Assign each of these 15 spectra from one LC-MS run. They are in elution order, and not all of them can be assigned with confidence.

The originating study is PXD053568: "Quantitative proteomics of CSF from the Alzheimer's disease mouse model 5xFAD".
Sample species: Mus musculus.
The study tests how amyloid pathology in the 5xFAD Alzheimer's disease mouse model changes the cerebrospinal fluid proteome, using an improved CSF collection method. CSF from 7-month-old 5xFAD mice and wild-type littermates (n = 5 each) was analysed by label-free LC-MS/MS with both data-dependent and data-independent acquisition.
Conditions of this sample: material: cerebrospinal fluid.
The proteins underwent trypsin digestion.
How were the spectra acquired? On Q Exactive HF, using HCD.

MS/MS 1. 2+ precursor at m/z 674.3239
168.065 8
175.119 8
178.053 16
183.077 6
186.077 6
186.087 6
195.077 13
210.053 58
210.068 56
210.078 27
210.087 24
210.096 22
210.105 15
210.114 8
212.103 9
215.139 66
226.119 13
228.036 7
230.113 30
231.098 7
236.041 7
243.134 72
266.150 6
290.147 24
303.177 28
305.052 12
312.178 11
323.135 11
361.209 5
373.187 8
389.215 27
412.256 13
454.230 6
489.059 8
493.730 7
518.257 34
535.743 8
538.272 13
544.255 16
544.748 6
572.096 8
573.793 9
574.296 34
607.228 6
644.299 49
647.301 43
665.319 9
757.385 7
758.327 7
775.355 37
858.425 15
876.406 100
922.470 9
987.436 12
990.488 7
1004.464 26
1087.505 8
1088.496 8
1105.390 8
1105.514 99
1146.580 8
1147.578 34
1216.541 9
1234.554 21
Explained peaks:
212.103,int(TQ-H2O)
215.139,a(2)
230.113,int(TQ)
231.098,int(ET)
243.134,b(2)
290.147,y(2)
389.215,y(3)
454.230,b(4)-H2O
493.730,y(8)-H2O^2
518.257,y(4)
544.255,y(9)-H2O^2
544.748,y(9)-NH3^2
647.301,y(5)
665.319,parent-H2O^2
758.327,y(6)-NH3
775.355,y(6)
876.406,y(7)
987.436,y(8)-NH3
1004.464,y(8)
1087.505,y(9)-H2O
1088.496,y(9)-NH3
1105.514,y(9)
1216.541,y(10)-H2O
1234.554,y(10)
Best candidate: IETQTQEEVRD 0.99
PTMs: none; Matched intensity: 52%; Backbone bonds with an ion: 9 of 10; Protein's organism: Mus musculus; Precursor neutral mass: 1346.633 Da; Residues the ladder does not order: R10-D11

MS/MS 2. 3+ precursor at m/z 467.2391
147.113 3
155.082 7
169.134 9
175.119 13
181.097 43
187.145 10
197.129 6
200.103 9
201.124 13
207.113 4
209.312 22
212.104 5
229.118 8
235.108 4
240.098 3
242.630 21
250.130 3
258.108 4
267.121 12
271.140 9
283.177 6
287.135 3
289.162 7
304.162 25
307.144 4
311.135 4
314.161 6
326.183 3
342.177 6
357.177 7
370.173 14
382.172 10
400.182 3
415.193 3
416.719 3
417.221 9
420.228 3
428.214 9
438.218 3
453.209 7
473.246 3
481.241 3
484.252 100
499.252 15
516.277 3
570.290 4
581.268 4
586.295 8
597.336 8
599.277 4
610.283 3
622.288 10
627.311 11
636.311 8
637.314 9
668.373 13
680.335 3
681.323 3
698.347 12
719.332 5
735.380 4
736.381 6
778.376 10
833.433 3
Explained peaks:
175.119,y(1)
201.124,a(2)
229.118,b(2)
271.140,int(QAA)
287.135,y(2)-NH3
304.162,y(2)
342.177,int(AAQA)
357.177,b(3)
400.182,int(EQAA)
428.214,b(4)
481.241,b(5)-H2O
499.252,b(5)
586.295,y(10)^2
610.283,b(6)-NH3
627.311,b(6)
680.335,b(7)-H2O
681.323,b(7)-NH3
698.347,b(7)
Best candidate: VEQAAQAIPM[+57.0215]ER 0.70
Precursor neutral mass: 1398.695 Da

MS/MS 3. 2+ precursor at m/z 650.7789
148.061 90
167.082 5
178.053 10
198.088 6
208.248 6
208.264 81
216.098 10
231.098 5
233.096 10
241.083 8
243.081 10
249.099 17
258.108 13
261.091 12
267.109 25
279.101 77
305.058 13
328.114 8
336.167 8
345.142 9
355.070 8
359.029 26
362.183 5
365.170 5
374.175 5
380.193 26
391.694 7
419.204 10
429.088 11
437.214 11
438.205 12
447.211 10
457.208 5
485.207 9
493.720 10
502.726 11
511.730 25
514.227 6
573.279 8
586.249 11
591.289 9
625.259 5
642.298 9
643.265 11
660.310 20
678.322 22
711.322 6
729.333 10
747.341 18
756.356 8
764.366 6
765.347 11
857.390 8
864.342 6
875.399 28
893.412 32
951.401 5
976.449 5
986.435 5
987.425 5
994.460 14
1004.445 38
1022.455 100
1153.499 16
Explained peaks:
148.061,y(1)
198.088,int(SQ-H2O)
216.098,int(SQ)
249.099,b(2)-H2O
258.108,int(QE)
261.091,y(2)-H2O
267.109,b(2)
279.101,y(2)
345.142,int(SQE)
362.183,b(3)-H2O
374.175,b(8)-H2O^2
380.193,b(3)
419.204,b(4)-H2O
437.214,b(4)
438.205,b(9)-H2O^2
447.211,b(9)^2
457.208,int(PGSSQ)
502.726,b(10)-H2O^2
511.730,b(10)^2
573.279,b(6)-H2O
586.249,int(PGSSQE)
591.289,b(6)
660.310,b(7)-H2O
678.322,b(7)
747.341,b(8)-H2O
765.347,b(8)
864.342,y(8)
875.399,b(9)-H2O
893.412,b(9)
994.460,a(10)
1004.445,b(10)-H2O
1022.455,b(10)
1153.499,b(11)
Best candidate: EHLGPGSSQEME 0.99
PTMs: none; Matched intensity: 68%; Backbone bonds with an ion: 9 of 11; Protein's organism: Mus musculus; Precursor neutral mass: 1299.543 Da; Residues the ladder does not order: E1-H2, P5-G6

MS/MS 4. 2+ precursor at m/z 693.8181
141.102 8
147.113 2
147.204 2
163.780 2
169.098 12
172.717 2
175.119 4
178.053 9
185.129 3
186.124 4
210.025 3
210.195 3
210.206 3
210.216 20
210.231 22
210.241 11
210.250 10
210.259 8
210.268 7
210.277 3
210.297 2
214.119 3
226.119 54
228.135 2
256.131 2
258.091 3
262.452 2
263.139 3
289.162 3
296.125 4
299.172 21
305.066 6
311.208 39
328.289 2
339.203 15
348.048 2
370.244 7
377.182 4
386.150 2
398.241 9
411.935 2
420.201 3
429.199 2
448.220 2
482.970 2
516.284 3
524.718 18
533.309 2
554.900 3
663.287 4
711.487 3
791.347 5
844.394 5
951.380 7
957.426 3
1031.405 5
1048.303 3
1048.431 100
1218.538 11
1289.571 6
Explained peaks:
141.102,a(2)
169.098,b(2)
175.119,y(1)
226.119,b(3)
258.091,int(PC[+57.0215])
289.162,y(2)
311.208,a(4)
339.203,b(4)
386.150,int(PC[+57.0215]Q)
420.201,y(3)
524.718,y(8)^2
663.287,y(5)
791.347,y(6)
951.380,y(7)
1031.405,y(8)-NH3
1048.431,y(8)
1218.538,y(10)
1289.571,y(11)
Best candidate: PAGLPC[+57.0215]QNEMNR 0.99
PTMs: carbamidomethylation on C6; Matched intensity: 59%; Backbone bonds with an ion: 10 of 11; Protein's organism: Mus musculus; Precursor neutral mass: 1385.622 Da; Residues the ladder does not order: N8-E9

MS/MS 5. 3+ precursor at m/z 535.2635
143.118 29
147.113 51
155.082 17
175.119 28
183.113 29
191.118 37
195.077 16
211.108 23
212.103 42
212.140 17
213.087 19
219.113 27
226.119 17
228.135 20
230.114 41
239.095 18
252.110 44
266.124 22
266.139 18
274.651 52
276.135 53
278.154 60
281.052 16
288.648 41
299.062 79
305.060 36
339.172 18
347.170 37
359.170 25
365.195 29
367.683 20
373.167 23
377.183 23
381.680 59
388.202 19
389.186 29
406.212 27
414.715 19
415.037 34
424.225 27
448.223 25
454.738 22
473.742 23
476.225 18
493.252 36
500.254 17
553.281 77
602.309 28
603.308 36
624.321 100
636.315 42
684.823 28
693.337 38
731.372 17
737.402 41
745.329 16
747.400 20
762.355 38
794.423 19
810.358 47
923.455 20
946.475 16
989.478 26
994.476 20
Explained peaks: none
Best candidate: no reliable match
Precursor neutral mass: 1602.769 Da

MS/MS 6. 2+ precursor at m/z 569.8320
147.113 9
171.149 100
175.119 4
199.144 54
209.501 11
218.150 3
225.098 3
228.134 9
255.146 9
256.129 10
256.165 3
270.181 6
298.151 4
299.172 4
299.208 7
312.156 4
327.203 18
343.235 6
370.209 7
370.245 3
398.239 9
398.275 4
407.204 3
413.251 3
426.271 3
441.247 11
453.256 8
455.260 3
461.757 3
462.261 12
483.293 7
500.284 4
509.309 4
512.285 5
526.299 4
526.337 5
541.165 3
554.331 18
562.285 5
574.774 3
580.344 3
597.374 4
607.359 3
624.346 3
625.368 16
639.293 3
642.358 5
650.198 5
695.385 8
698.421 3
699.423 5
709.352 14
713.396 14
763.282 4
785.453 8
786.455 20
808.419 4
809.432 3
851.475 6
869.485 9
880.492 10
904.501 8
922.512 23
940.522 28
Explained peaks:
147.113,y(1)
171.149,a(2)
199.144,b(2)
228.134,int(VAG)
270.181,b(3)
299.172,int(AGVA)
299.208,a(4)
327.203,b(4)
398.275,a(5)
426.271,b(5)
461.757,y(10)-H2O^2
580.344,b(7)-H2O
624.346,y(6)-H2O
642.358,y(6)
695.385,y(7)-H2O
713.396,y(7)
851.475,y(9)-H2O
869.485,y(9)
922.512,y(10)-H2O
940.522,y(10)
Best candidate: VVAGVATALGH[+15.9949]K 0.65
Precursor neutral mass: 1137.649 Da

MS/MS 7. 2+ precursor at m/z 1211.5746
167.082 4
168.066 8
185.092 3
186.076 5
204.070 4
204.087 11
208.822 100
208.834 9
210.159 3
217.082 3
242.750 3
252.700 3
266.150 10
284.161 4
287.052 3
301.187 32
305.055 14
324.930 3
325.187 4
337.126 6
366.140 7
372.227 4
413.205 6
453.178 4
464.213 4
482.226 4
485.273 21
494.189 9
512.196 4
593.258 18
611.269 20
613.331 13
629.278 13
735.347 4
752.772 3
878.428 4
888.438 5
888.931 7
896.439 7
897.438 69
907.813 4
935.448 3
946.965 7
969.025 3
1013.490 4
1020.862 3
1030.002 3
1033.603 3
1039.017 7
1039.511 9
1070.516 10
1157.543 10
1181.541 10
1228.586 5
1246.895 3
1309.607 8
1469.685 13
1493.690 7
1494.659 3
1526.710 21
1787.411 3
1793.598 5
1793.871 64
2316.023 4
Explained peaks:
167.082,int(PS-H2O)
185.092,int(PS)
217.082,b(2)
284.161,y(3)-NH3
301.187,y(3)
325.187,int(PGLG)
372.227,y(4)
413.205,int(EPSV)
485.273,y(5)
512.196,b(5)-H2O
611.269,b(6)-H2O
613.331,y(7)
629.278,b(6)
735.347,y(17)^2
878.428,b(9)-H2O
888.438,y(21)-H2O^2
888.931,y(21)-NH3^2
896.439,b(9)
897.438,y(21)^2
935.448,b(10)-H2O
946.965,y(22)^2
1013.490,y(11)
1030.002,y(24)-H2O^2
1039.017,y(24)^2
1039.511,y(24)^2+i
1070.516,y(12)
1157.543,y(13)
1228.586,y(14)
1469.685,y(17)
1526.710,y(18)
1793.871,y(21)
Best candidate: ESEPSVPGLGPGSASGPSTDGAP[+15.9949]APGK 0.90
PTMs: oxidation on P23; Matched intensity: 57%; Backbone bonds with an ion: 14 of 26; Protein's organism: Mus musculus; Precursor neutral mass: 2421.135 Da; Residues the ladder does not order: E1-S2, P4-S5, P7-L9, P11-S13, P17-D20, G21-A22, P25-K27

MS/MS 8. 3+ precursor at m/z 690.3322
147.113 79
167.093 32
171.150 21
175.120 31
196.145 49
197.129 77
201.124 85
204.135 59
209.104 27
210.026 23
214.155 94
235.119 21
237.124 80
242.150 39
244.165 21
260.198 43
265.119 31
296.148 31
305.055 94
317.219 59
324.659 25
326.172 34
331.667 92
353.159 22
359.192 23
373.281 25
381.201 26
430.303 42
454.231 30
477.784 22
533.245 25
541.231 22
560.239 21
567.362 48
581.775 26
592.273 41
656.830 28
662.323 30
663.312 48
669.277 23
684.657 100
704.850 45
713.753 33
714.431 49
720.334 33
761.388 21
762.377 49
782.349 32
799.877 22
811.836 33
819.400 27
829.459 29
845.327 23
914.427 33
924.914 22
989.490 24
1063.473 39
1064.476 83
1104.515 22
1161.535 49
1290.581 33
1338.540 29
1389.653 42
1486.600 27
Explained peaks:
147.113,y(1)
209.104,int(HA)
214.155,a(2)
242.150,b(2)
260.198,y(2)
296.148,b(5)-H2O^2
326.172,b(3)-NH3
331.667,b(6)-H2O^2
373.281,y(3)
381.201,b(7)-H2O^2
454.231,b(4)-H2O
567.362,y(4)
592.273,b(5)-NH3
662.323,b(6)-H2O
663.312,b(6)-NH3
669.277,b(12)-H2O^2
684.657,parent-NH3^3
714.431,y(5)
761.388,b(7)-H2O
762.377,b(7)-NH3
829.459,y(6)
914.427,y(15)^2
989.490,y(7)
1063.473,b(10)-NH3
1104.515,y(8)
1161.535,y(9)
1290.581,y(10)
1338.540,b(12)-NH3
1389.653,y(11)
Best candidate: QLTEHAVEGDC[+57.0215]DFH[+57.0215]ILK 0.45; or QLTEHAVEGDC[+57.0215]DFHILK[+57.0215] 0.30
Too few site-determining ions to place the modification firmly.
Precursor neutral mass: 2067.975 Da

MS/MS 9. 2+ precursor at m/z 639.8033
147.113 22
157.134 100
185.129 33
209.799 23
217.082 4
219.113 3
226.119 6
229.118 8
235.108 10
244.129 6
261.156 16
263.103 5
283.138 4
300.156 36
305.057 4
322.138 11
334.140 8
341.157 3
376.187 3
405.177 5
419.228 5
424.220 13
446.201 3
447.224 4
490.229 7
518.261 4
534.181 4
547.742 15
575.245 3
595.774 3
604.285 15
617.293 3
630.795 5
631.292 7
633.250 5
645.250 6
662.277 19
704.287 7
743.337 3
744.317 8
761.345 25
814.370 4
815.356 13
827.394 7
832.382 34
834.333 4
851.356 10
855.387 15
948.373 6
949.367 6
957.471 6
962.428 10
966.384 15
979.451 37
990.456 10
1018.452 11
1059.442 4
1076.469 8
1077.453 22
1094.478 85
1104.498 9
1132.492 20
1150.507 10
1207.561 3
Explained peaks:
147.113,y(1)
157.134,a(2)
185.129,b(2)
219.113,int(FA)
229.118,int(LD)
235.108,int(DF-CO)
244.129,y(2)-NH3
261.156,y(2)
263.103,int(DF)
300.156,b(3)
334.140,int(DFA)
376.187,int(LDF)
419.228,a(4)
424.220,y(3)
447.224,b(4)
490.229,y(8)^2
518.261,b(5)
547.742,y(9)^2
575.245,y(4)
595.774,y(10)-NH3^2
604.285,y(10)^2
630.795,parent-H2O^2
631.292,parent-NH3^2
645.250,y(5)-NH3
662.277,y(5)
743.337,y(6)-H2O
744.317,y(6)-NH3
761.345,y(6)
814.370,y(7)-H2O
815.356,y(7)-NH3
827.394,a(8)
832.382,y(7)
855.387,b(8)
962.428,y(8)-NH3
979.451,y(8)
990.456,a(9)
1018.452,b(9)
1076.469,y(9)-H2O
1077.453,y(9)-NH3
1094.478,y(9)
1104.498,a(10)
1132.492,b(10)
1207.561,y(10)
Best candidate: ALDFAVSEYNK with a sodium ion in place of a proton (+21.982 Da) (unlocalised) 0.90
Protein's organism: Mus musculus; Precursor neutral mass: 1277.592 Da

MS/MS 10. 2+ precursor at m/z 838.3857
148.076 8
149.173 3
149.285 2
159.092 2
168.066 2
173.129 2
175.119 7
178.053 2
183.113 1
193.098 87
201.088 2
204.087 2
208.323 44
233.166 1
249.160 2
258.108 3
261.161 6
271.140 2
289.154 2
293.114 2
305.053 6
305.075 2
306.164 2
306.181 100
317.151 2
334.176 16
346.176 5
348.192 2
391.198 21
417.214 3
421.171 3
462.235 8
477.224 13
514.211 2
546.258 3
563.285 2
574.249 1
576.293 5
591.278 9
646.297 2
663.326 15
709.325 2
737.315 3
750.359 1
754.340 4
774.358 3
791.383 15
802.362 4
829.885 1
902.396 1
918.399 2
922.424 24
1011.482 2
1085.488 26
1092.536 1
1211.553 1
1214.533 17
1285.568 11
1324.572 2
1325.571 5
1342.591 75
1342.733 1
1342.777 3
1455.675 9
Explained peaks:
175.119,y(1)
193.098,a(1)
201.088,int(AE)
258.108,int(GAE)
271.140,int(VGN)
293.114,int(EY)
306.181,a(2)
334.176,b(2)
391.198,b(3)
421.171,int(GAEY)
462.235,b(4)
477.224,y(4)
563.285,a(5)
576.293,y(5)
591.278,b(5)
646.297,y(6)-NH3
663.326,y(6)
754.340,b(6)
774.358,y(7)-NH3
791.383,y(7)
922.424,y(8)
1085.488,y(9)
1214.533,y(10)
1285.568,y(11)
1324.572,y(12)-H2O
1325.571,y(12)-NH3
1342.591,y(12)
1455.675,y(13)
Best candidate: [+57.0215]-YLGAEYMQSVGNMR 0.60
Precursor neutral mass: 1674.757 Da

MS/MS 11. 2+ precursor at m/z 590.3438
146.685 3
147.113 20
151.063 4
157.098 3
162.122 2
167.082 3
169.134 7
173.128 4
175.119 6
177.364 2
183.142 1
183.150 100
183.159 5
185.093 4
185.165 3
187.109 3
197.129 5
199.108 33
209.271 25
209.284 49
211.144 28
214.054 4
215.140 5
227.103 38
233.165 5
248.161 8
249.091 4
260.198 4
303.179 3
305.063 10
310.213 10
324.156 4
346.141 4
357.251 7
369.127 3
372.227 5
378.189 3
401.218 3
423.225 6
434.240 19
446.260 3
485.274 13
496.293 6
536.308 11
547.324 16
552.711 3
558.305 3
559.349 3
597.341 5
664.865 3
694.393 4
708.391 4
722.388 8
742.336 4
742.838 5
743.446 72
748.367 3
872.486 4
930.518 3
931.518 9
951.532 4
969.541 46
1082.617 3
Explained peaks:
147.113,y(1)
169.134,int(PV-CO)
183.150,a(2)
197.129,int(PV)
199.108,int(PE-CO)
211.144,b(2)
227.103,int(PE)
248.161,y(2)
310.213,int(PVL)
324.156,int(PEP)
372.227,y(6)^2
401.218,int(LWT)
423.225,int(PEPV)
434.240,y(3)
485.274,y(8)^2
496.293,int(PVLW)
536.308,int(PEPVL)
547.324,y(4)
597.341,int(PVLWT)
722.388,int(PEPVLW)
743.446,y(6)
872.486,y(7)
951.532,y(8)-H2O
969.541,y(8)
1082.617,y(9)
Best candidate: PLPEPVLWTK 0.99
PTMs: none; Matched intensity: 69%; Backbone bonds with an ion: 8 of 9; Protein's organism: Mus musculus; Precursor neutral mass: 1178.673 Da; Residues the ladder does not order: P5-V6

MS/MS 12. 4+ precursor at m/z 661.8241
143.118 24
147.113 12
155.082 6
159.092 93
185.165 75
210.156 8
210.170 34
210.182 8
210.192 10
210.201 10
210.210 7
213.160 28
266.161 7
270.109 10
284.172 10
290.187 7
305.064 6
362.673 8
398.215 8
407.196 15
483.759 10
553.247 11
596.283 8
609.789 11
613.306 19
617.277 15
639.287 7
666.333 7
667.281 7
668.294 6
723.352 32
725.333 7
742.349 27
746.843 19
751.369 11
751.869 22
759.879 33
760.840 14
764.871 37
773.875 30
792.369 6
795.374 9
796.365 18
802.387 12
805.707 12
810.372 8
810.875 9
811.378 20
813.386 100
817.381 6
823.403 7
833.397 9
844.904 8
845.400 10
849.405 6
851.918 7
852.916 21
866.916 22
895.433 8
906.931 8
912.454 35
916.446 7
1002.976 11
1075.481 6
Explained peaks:
147.113,y(1)
155.082,int(GP)
159.092,immonium W
185.165,a(2)
213.160,b(2)
266.161,y(2)-H2O
270.109,int(GPD)
284.172,y(2)
362.673,y(6)-H2O^2
398.215,y(3)
407.196,y(7)^2
596.283,y(5)-NH3
613.306,y(5)
742.349,y(6)
792.369,y(21)^3
795.374,y(7)-H2O
796.365,y(7)-NH3
811.378,y(22)^3
813.386,y(7)
895.433,y(8)-NH3
912.454,y(8)
1002.976,y(17)^2
Best candidate: VLGPDSAANLELINTWVAENTNHK and a calcium ion in place of two protons (+37.947 Da), position not fixed by the fragments 0.40
Precursor neutral mass: 2643.267 Da

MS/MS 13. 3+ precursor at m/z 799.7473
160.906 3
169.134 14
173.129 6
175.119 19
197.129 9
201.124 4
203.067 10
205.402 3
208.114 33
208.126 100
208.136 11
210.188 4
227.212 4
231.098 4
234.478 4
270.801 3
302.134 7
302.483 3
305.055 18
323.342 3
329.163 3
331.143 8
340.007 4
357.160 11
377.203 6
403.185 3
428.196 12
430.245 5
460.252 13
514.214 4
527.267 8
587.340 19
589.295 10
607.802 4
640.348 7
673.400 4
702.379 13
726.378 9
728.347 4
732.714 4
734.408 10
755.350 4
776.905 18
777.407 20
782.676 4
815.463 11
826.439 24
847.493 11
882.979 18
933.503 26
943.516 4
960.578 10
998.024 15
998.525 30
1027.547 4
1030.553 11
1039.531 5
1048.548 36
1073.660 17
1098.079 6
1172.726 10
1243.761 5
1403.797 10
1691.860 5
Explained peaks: none
Best candidate: no confident match
Precursor neutral mass: 2396.220 Da

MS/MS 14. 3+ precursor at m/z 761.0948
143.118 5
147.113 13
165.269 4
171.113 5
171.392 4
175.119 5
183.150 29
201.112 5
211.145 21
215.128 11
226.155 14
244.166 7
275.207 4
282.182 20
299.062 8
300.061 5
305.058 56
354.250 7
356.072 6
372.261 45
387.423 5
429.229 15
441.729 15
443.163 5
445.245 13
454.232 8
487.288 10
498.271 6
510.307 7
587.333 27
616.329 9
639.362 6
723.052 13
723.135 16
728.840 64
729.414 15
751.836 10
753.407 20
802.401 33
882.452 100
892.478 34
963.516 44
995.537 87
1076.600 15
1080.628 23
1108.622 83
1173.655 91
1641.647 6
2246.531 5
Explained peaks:
147.113,y(1)
183.150,int(PL-CO)
211.145,int(PL)
226.155,int(PK)
275.207,y(2)
282.182,int(PLA)
354.250,y(3)-H2O
372.261,y(3)
429.229,b(3)
441.729,b(7)^2
445.245,int(PLAY)
454.232,int(PLNE)
487.288,y(4)
498.271,b(8)^2
587.333,y(10)^2
616.329,y(5)
639.362,b(5)
729.414,y(6)
753.407,b(6)
882.452,b(7)
892.478,y(7)
963.516,y(8)
995.537,b(8)
1076.600,y(9)
1080.628,a(9)
1108.622,b(9)
1173.655,y(10)
Best candidate: [+27.9949]-MLRPLNELLPLAYIEDPKK 0.85
PTMs: formylation on the N-terminus; Matched intensity: 73%; Backbone bonds with an ion: 15 of 18; Protein's organism: Mus musculus; Precursor neutral mass: 2280.263 Da; Residues the ladder does not order: M1-R3, P4-L5

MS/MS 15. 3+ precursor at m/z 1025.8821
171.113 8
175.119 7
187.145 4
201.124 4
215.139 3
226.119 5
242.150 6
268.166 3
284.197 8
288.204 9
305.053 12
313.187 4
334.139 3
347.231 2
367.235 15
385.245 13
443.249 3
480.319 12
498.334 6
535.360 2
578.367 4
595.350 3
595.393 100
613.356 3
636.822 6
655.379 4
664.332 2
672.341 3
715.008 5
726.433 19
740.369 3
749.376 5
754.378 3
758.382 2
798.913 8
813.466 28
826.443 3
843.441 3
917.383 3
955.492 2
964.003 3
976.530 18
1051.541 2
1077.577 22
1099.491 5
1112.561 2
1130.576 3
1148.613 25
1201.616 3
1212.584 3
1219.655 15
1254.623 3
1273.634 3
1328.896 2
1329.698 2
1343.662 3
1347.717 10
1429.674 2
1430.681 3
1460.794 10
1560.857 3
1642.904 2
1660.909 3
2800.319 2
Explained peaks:
171.113,b(2)
175.119,y(1)
187.145,int(LT-CO)
201.124,int(TV)
215.139,int(LT)
242.150,int(LQ)
284.197,b(3)
288.204,y(2)
313.187,int(LQA)
367.235,b(4)-H2O
385.245,b(4)
443.249,int(LTID)
480.319,b(5)-H2O
498.334,b(5)
578.367,y(5)-NH3
595.350,b(6)-H2O
595.393,y(5)
613.356,b(6)
726.433,y(6)
813.466,y(7)
843.441,b(8)
976.530,y(8)
1077.577,y(9)
1148.613,y(10)
1219.655,y(11)
1254.623,b(13)-H2O
1329.698,y(12)-H2O
1343.662,b(14)
1347.717,y(12)
1460.794,y(13)
1642.904,y(15)-H2O
1660.909,y(15)
Best candidate: AVLTIDETGTEAAAATVLQAATYSMPPILR as its M+1 isotope 0.99
PTMs: none; Matched intensity: 77%; Backbone bonds with an ion: 19 of 29; Protein's organism: Mus musculus; Precursor neutral mass: 3074.624 Da (M+1 peak); Residues the ladder does not order: A1-V2, E7-T8, G9-A14, T16-V17, P26-I28